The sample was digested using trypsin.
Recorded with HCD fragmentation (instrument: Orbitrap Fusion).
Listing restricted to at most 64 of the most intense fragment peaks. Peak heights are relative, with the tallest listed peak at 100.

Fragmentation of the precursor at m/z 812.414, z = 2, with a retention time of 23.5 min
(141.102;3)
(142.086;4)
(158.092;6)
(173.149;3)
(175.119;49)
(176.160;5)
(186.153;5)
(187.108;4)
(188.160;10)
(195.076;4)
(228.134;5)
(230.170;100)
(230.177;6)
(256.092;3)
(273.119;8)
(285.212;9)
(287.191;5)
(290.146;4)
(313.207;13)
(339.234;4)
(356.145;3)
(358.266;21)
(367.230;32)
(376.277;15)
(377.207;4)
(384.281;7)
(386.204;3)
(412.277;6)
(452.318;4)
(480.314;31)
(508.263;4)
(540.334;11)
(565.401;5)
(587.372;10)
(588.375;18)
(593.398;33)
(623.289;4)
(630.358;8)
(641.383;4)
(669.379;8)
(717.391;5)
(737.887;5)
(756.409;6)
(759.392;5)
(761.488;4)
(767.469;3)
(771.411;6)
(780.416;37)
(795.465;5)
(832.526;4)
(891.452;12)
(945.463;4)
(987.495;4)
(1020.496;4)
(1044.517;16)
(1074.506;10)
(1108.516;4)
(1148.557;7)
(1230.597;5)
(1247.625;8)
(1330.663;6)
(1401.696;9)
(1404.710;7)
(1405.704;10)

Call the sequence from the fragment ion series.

Taking the precursor at m/z 812.414 with its charge of 2+, we get a neutral mass of 1622.813 Da.

y series, read from the C-terminus, beginning at water plus a proton (19.018):
y1 175.119: +156.101 = R
y2 290.146: +115.027 = D
y? 630.358: +340.212 = a stretch that the mass alone does not identify
y? 717.391: +87.033 = S
y? 891.452: +174.061 = a mass that would fit S + S
y? 1020.496: +129.044 = E
y? 1148.557: +128.061 = Q
y? 1247.625: +99.068 = V
Mass difference, last y ion to MH+: 376.20 = M(+15.99) with the terminal +229.16

For the b series, read from the N-terminus and start from a proton (1.007):
b1 377.207: +376.200 = M(+15.99) with the terminal +229.16
b? 1108.516: +731.309 = a stretch that the mass alone does not identify

Between the cleavages of b 1108.516 and y 630.358, by the precursor mass: 114.05 = a mass that would fit N, or G + G
Between the cleavages of b 1108.516 and y 290.146, by the precursor mass: 226.17 = a mass that would fit L/I + L/I

The steps fix [+229.1629]-M[+15.9949]VQE[174.061]S[114.05][226.17]DR, where a mass stands for residues that they leave open.

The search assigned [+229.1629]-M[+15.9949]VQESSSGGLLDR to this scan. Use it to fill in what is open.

174.061: SS, 174.064 by calculation
114.05: GG, 114.043 by calculation
226.17: LL, 226.168 by calculation
Total: 1622.814 Da calculated, 1622.813 Da from the precursor.

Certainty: 0.99
Peak identities: y_1-NH3 158.092, y_1 175.119, intact tag 230.170, y_2-NH3 273.119, y_2 290.146, b_1 377.207, y_3-NH3 386.204, b_2-CH4SO 412.277, b_3-CH4SO 540.334, y_6 630.358, b_4-CH4SO 669.379, y_7 717.391, b_5-CH4SO 756.409, parent-CH4SO++ 780.416, y_9 891.452, b_8-CH4SO 987.495, y_10 1020.496, b_9-CH4SO 1044.517, b_9 1108.516, y_11 1148.557, y_12-NH3 1230.597, y_12 1247.625